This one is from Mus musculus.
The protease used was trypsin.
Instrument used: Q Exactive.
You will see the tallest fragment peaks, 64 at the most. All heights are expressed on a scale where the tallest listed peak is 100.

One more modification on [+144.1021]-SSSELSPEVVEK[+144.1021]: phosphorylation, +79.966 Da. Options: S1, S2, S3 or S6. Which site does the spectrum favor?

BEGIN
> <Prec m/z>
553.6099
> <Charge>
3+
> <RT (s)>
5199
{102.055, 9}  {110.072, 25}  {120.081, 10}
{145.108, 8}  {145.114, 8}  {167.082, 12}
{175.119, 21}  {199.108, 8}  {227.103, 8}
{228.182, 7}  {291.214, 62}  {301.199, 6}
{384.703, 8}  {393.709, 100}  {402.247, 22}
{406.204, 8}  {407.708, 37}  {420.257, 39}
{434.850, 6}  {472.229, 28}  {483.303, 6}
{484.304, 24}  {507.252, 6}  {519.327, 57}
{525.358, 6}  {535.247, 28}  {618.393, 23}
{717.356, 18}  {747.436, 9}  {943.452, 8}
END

The peptide is [+144.1021]-SSSELS[+79.9663]PEVVEK[+144.1021], with the modification on S6. ion(s): b3+ at 406.204 and b4+ at 535.247 | fits: S6 | does not fit: S3. Take b3+ at 406.204 and b4+ at 535.247: this evidence fits S6 and not S2. For b3+ at 406.204 and b4+ at 535.247, S6 gives a match and placement on S1 gives none.

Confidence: 99%
Peak assignments:
mz,ion
291.21,y1+
519.33,y3+
420.26,y2+
535.25,b4+
618.39,y4+
402.25,y2-H2O+
717.36,b6-H3PO4+
747.44,y5+
102.06,E immonium
199.11,internal PE-CO
943.45,b8-H3PO4+
145.11,intact tag
227.10,internal PE
406.20,b3+
507.25,a4+